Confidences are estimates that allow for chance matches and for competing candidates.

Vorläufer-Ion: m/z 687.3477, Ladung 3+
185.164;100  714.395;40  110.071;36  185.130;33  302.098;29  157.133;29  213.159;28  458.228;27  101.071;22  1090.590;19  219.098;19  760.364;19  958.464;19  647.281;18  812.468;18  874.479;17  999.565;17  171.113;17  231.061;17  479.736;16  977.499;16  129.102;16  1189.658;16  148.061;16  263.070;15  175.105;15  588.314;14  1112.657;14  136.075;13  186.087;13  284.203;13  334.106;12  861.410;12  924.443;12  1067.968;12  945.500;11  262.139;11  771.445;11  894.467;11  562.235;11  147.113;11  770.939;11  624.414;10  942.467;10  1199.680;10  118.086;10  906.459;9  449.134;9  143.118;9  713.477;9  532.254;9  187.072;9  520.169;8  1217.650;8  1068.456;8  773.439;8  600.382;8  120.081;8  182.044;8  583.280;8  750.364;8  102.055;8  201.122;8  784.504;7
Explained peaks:
147.113,y1 +K
588.314,y5
773.439,y7 +GK
874.479,y8 +T
1217.650,y11 +TEI
714.395,y13++ +PL
770.939,y14++ +L
187.072,b2 +AD
334.106,b3 +M(+15.99)
449.134,b4 +D
520.169,b5 +A
129.102,y1-H2O
102.055,immonium E
771.445,y14++ iso1
Possible peptides: {"ADM(+15.99)DALPLTEITGKPWASK": 0.90}
Modifications: oxidation on M3; Formula: C91H146N22O30S; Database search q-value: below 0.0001; Measured neutral mass: 2059.021 Da; Order not fixed by the main ion series: A1-D2, P7-L8, T9-I11, G13-K14, P15-S18
Likely interfering peptide: AIVLARPYDLSGV, charge 2, m/z 687.39; its peaks: y1 118.086, b2 185.130, y3 262.139, b6 624.414, y7 750.364, y9 977.499, b9 999.565, y10 1090.590, y11 1189.658, b11 1199.680

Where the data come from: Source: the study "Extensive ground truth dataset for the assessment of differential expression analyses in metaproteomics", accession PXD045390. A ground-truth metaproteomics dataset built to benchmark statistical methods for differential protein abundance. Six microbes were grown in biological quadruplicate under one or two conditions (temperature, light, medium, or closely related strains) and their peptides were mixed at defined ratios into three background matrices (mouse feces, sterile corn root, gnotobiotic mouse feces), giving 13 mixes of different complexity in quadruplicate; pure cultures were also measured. Protein digestion was performed with trypsin. Data were collected with HCD fragmentation on Orbitrap Exploris 480.